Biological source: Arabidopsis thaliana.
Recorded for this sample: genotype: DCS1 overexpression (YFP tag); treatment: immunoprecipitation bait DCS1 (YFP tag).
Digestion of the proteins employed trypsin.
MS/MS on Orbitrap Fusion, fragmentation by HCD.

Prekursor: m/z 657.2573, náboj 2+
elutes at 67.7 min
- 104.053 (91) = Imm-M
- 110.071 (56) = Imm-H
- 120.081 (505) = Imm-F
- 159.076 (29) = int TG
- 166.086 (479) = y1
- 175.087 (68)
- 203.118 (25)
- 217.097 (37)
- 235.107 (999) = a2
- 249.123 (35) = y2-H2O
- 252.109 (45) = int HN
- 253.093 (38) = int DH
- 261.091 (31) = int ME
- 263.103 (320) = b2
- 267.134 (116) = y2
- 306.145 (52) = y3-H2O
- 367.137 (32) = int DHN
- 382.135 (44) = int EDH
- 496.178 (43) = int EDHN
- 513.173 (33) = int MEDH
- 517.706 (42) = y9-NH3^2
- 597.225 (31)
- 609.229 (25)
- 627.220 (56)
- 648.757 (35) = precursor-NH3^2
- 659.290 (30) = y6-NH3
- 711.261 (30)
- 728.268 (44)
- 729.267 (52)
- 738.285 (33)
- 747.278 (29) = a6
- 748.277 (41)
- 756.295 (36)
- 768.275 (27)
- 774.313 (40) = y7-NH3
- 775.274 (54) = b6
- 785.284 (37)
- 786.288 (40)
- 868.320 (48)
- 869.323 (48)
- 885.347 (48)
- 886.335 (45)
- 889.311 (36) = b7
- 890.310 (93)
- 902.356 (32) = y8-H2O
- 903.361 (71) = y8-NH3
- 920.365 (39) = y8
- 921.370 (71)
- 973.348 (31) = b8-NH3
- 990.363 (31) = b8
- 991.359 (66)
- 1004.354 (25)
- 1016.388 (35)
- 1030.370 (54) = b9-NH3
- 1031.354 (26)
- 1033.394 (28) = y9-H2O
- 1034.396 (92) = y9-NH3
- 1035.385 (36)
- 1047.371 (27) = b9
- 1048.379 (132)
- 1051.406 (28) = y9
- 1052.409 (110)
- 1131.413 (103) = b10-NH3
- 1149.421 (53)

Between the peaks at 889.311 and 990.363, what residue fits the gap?
The spacing of 101.052 matches threonine (T), whose residue mass is 101.048.

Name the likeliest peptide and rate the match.
DFMEDHNTGTF
Confidence: 0.99

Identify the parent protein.
Nucleic acid-binding protein (MGN6.19, F4JXC2), residues 234 to 244; the same sequence is also encoded elsewhere (other genes: 3).